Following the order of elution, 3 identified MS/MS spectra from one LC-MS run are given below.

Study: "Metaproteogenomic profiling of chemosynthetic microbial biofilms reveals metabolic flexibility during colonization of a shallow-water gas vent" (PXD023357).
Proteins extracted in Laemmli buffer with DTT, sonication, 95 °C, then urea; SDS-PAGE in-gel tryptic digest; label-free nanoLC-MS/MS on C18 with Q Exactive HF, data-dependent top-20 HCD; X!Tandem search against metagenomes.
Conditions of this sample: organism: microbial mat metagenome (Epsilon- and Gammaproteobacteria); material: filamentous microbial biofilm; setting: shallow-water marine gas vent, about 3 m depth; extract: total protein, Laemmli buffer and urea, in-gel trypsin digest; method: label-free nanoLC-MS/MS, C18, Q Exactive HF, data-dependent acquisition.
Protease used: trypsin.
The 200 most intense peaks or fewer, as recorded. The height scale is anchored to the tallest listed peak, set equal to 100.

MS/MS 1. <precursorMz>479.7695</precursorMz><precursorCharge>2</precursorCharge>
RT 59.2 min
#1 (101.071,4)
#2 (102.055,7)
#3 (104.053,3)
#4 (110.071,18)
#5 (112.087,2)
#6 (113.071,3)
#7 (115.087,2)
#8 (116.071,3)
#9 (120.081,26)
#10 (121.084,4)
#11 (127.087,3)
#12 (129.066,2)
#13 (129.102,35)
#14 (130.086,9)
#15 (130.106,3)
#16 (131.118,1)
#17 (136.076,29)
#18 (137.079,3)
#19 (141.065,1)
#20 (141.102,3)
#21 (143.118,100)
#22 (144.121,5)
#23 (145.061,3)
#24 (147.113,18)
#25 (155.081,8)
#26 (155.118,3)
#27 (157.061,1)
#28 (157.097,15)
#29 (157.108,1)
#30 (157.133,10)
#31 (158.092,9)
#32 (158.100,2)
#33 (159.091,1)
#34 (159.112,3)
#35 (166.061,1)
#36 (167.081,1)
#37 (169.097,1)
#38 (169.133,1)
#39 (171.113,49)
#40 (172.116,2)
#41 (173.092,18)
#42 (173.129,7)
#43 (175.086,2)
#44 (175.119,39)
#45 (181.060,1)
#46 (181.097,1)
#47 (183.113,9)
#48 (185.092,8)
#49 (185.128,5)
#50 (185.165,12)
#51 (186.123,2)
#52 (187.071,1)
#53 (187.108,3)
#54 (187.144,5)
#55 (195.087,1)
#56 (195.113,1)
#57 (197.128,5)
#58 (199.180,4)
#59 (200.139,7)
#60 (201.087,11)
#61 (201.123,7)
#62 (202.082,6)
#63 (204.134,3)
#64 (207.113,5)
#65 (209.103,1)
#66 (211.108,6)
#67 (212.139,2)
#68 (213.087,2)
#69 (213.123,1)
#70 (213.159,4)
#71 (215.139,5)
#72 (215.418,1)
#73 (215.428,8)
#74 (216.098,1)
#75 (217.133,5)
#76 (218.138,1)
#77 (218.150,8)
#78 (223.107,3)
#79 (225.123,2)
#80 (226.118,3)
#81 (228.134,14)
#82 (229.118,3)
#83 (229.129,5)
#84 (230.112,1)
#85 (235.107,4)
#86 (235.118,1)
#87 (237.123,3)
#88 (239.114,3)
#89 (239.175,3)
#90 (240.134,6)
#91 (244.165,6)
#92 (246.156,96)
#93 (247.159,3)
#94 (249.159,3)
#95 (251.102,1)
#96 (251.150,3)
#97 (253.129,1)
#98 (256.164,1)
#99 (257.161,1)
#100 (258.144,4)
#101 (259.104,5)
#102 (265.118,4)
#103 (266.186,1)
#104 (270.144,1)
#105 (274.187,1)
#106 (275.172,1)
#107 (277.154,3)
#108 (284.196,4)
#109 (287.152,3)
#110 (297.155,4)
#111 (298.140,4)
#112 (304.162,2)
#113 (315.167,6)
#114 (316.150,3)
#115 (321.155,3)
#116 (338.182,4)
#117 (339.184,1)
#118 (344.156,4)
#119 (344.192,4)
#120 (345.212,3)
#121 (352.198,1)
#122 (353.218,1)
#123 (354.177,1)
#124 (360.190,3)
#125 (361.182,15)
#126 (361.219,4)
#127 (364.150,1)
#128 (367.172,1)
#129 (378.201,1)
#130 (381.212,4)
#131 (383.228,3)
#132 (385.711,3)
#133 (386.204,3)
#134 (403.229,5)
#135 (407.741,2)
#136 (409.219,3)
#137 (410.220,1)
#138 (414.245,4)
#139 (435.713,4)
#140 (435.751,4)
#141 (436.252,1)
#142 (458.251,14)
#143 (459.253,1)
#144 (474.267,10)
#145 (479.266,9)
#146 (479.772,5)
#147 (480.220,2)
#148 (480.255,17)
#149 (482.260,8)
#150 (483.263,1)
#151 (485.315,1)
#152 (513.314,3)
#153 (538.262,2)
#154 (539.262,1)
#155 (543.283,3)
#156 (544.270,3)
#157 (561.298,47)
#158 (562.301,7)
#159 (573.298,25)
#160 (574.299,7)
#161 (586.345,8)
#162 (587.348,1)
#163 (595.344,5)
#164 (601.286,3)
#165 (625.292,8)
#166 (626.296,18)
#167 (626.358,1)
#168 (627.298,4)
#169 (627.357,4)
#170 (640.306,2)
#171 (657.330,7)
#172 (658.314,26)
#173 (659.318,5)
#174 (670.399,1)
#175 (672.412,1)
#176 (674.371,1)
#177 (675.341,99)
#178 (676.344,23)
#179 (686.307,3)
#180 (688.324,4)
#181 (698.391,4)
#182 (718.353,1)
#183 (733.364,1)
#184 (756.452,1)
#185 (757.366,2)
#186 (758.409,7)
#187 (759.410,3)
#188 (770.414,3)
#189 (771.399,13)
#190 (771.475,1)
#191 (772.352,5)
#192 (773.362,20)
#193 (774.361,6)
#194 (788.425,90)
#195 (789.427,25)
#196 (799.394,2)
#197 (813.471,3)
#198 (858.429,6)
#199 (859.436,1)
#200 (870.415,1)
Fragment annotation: immonium R-NH3 at 112.09, a2+ at 143.12, a2+ M+1 at 144.12, y1-H2O+ at 157.11, y1-NH3+ at 158.09, b2+ at 171.11, b2+ M+1 at 172.12, int(SL-CO) at 173.13, y1+ at 175.12, int(SL-H2O) at 183.11, int(VI-CO) at 185.17, int(DA) at 187.07, int(IN-CO) at 200.14, int(SL) at 201.12, int(NS) at 202.08, int(VI) at 213.16, int(IN) at 228.13, int(LD) at 229.12, y2-NH3+ at 229.13, y2+ at 246.16, y2+ M+1 at 247.16, b3-H2O+ at 266.19, b3+ at 284.20, int(INS-H2O) at 297.16, int(SLD-H2O) at 298.14, int(INS) at 315.17, int(SLD) at 316.15, y3-NH3+ at 344.16, y3+ at 361.18, b4-NH3+ at 381.21, y7-H2O++ at 385.71, y7-NH3++ at 386.20, y4+ at 474.27, prec++ at 479.77, y5-H2O+ at 543.28, y5-NH3+ at 544.27, y5+ at 561.30, y5+ M+1 at 562.30, y6-H2O+ at 657.33, y6-NH3+ at 658.31, y6-NH3+ M+1 at 659.32, y6+ at 675.34, y6+ M+1 at 676.34, y7-H2O+ at 770.41, y7-NH3+ at 771.40, y7+ at 788.43, y7+ M+1 at 789.43
Sequences that fit:
#1 AVINSLDAR	0.99
PTMs: none
Theoretical neutral mass: 957.5243 Da
Mass error: +0.1 ppm

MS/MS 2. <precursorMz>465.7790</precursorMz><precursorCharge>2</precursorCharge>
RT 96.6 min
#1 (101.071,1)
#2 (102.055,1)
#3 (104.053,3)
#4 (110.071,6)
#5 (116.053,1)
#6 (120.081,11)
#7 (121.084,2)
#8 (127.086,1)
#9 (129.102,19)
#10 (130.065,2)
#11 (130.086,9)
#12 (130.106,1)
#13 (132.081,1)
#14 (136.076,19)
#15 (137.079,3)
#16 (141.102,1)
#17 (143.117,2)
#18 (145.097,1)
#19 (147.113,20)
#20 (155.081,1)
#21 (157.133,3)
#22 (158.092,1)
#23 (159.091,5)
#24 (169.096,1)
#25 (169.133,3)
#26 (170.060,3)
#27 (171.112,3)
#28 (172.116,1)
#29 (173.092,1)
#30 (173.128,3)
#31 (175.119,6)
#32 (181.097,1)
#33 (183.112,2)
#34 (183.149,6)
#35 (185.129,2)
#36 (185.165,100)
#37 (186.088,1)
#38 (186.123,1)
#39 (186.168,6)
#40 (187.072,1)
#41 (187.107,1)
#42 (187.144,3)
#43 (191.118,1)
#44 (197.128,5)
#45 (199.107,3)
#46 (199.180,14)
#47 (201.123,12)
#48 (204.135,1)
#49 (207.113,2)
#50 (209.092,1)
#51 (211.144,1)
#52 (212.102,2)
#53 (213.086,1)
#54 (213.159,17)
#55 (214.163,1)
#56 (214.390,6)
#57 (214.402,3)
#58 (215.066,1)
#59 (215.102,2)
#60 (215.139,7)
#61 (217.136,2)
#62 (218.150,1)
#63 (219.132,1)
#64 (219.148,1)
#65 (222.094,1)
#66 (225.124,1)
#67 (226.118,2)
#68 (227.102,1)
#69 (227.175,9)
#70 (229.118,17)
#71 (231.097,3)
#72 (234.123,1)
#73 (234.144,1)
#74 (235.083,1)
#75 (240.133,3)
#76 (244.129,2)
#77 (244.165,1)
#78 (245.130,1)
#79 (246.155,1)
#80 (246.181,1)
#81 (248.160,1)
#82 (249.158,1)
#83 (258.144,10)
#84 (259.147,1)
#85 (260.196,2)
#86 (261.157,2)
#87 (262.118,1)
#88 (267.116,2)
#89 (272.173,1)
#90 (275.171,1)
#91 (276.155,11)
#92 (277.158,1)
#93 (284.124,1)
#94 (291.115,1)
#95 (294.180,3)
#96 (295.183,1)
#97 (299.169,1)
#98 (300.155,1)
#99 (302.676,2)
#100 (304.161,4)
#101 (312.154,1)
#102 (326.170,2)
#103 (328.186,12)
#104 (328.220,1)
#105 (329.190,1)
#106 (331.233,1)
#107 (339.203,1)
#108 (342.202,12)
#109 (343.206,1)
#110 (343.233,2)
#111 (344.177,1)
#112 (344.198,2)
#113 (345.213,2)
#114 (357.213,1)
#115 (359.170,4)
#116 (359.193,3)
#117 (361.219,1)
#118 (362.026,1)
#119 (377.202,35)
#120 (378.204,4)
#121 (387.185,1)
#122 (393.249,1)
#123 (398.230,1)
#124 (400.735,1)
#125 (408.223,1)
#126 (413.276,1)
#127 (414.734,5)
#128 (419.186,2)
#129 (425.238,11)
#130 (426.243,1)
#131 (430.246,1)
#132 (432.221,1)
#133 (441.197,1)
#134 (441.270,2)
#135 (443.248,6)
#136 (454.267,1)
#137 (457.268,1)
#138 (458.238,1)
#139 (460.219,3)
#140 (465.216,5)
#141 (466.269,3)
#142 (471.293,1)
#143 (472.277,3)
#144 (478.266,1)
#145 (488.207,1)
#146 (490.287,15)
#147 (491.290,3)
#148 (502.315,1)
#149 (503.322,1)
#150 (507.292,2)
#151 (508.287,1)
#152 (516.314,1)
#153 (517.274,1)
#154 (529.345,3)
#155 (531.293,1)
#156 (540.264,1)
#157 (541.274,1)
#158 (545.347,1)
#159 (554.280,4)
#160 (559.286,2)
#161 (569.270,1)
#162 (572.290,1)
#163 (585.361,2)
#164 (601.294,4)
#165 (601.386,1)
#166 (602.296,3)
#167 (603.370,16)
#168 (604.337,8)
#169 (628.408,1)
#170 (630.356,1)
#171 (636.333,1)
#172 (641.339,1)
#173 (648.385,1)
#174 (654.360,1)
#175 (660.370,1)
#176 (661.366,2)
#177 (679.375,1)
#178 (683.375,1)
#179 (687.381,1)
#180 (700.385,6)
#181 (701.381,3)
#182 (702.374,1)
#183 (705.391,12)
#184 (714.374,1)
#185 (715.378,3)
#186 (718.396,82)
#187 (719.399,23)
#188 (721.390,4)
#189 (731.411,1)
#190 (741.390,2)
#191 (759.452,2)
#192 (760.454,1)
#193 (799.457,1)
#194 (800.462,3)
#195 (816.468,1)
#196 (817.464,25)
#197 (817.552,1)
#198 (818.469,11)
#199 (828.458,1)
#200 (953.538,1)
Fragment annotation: immonium E at 102.06, y1-H2O+ at 129.10, y1-NH3+ at 130.09, y1-H2O+ M+1 at 130.11, y1+ at 147.11, a2+ at 185.17, a2+ M+1 at 186.17, int(VD-CO) at 187.11, int(IT-CO) at 187.14, int(IT-H2O) at 197.13, int(II-CO) at 199.18, int(DI-CO) at 201.12, int(TE-H2O) at 213.09, b2+ at 213.16, b2+ M+1 at 214.16, int(VD) at 215.10, int(IT) at 215.14, int(II) at 227.18, int(DI) at 229.12, int(TE) at 231.10, y2-H2O+ at 258.14, y2-H2O+ M+1 at 259.15, y2+ at 276.16, y2+ M+1 at 277.16, b3+ at 328.19, int(IIT) at 328.22, b3+ M+1 at 329.19, int(DII) at 342.20, int(DII) M+1 at 343.21, y3-H2O+ at 359.19, y3+ at 377.20, y3+ M+1 at 378.20, a4+ at 413.28, b4+ at 441.27, int(DIIT) at 443.25, prec-NH3++ at 457.27, y4-H2O+ at 472.28, y4+ at 490.29, y4+ M+1 at 491.29, y5-H2O+ at 585.36, y5+ at 603.37, y6-H2O+ at 700.39, y6+ at 718.40, y6+ M+1 at 719.40, y7-H2O+ at 799.46, y7+ at 817.46, y7+ M+1 at 818.47
Sequences that fit:
#1 IVDIITEK	0.98
PTMs: none
Theoretical neutral mass: 929.5433 Da
Mass error: +0.1 ppm

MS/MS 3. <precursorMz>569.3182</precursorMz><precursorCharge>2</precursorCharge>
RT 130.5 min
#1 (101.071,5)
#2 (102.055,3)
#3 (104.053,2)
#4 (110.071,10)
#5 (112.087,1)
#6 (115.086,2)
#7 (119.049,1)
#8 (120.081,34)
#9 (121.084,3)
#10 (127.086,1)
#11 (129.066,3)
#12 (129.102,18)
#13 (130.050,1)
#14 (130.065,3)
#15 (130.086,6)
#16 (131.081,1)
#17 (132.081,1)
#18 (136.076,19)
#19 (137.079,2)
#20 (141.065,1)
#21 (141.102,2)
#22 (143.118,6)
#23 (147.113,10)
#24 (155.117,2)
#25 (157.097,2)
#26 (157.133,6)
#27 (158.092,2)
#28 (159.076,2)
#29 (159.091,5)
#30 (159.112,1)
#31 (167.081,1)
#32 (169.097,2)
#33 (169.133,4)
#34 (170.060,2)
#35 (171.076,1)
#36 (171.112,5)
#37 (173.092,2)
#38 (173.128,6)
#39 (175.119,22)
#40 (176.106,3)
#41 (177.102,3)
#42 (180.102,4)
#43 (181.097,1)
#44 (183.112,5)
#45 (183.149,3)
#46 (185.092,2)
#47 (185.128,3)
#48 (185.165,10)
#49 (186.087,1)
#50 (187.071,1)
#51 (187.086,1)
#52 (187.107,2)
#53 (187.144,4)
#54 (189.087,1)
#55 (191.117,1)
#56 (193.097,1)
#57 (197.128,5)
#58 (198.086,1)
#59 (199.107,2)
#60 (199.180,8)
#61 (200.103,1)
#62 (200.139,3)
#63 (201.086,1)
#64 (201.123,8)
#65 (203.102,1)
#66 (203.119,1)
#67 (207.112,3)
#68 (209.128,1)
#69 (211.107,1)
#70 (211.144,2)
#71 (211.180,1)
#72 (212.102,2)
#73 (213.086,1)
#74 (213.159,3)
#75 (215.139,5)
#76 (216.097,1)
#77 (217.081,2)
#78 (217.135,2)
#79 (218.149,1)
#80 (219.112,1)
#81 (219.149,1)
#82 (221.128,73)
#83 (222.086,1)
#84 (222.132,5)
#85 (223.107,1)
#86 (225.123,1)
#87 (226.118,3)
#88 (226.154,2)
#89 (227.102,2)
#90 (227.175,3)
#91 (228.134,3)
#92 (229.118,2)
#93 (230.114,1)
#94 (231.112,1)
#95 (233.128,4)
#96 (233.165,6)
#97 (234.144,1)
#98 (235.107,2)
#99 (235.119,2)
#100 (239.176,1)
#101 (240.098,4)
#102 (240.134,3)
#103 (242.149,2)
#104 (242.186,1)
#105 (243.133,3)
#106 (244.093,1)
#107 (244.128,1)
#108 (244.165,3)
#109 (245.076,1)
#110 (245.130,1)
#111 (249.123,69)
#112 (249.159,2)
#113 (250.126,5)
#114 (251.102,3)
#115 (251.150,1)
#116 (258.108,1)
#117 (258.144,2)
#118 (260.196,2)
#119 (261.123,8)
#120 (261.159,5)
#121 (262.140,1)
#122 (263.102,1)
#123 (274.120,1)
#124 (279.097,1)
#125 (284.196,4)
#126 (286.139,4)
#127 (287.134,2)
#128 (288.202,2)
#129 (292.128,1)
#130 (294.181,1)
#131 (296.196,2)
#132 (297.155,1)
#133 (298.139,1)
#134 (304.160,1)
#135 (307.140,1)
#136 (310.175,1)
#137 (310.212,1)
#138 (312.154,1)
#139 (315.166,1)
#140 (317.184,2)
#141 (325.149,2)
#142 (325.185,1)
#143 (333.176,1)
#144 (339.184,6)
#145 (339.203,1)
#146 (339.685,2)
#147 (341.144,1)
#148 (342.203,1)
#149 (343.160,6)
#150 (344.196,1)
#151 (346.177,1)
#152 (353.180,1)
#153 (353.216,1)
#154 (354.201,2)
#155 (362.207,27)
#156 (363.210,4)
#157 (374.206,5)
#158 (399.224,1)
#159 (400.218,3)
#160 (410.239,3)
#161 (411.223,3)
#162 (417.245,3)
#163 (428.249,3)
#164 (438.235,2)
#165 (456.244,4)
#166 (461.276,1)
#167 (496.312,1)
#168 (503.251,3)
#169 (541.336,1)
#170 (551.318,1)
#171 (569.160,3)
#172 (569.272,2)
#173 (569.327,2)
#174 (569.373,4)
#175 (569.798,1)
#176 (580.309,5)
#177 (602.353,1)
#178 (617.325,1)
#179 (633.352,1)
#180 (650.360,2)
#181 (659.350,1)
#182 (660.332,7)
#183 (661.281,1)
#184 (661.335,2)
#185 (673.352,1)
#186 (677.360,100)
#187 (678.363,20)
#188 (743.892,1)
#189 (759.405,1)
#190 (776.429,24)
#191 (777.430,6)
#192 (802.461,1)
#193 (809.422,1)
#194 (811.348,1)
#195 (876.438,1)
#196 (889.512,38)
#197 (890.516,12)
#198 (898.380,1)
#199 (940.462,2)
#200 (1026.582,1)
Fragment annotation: immonium E at 102.06, immonium R-NH3 at 112.09, immonium F at 120.08, immonium F M+1 at 121.08, immonium Y at 136.08, immonium Y M+1 at 137.08, y1-NH3+ at 158.09, int(VP-CO) at 169.13, y1+ at 175.12, int(LV-CO) at 185.17, int(VP) at 197.13, int(LV) at 213.16, int(IE-CO) at 215.14, a2+ at 221.13, a2+ M+1 at 222.13, int(IE-H2O) at 225.12, b2-H2O+ at 231.11, int(PY-CO) at 233.13, int(FL-CO) at 233.17, int(IE) at 243.13, b2+ at 249.12, b2+ M+1 at 250.13, int(PY) at 261.12, int(FL) at 261.16, y2-NH3+ at 287.13, y2+ at 304.16, int(LVP) at 310.21, y5++ at 339.18, y5++ M+1 at 339.69, b3-H2O+ at 344.20, b3+ at 362.21, b3+ M+1 at 363.21, int(PYI) at 374.21, y3-NH3+ at 400.22, y3+ at 417.25, b4+ at 461.28, int(PYIE) at 503.25, y4+ at 580.31, y5-H2O+ at 659.35, y5-NH3+ at 660.33, y5-NH3+ M+1 at 661.34, y5+ at 677.36, y5+ M+1 at 678.36, y6-NH3+ at 759.41, y6+ at 776.43, y6+ M+1 at 777.43, y7+ at 889.51, y7+ M+1 at 890.52
Sequences that fit:
#1 TFLVPYIER	0.95
PTMs: none
Theoretical neutral mass: 1136.6230 Da
Mass error: -1.0 ppm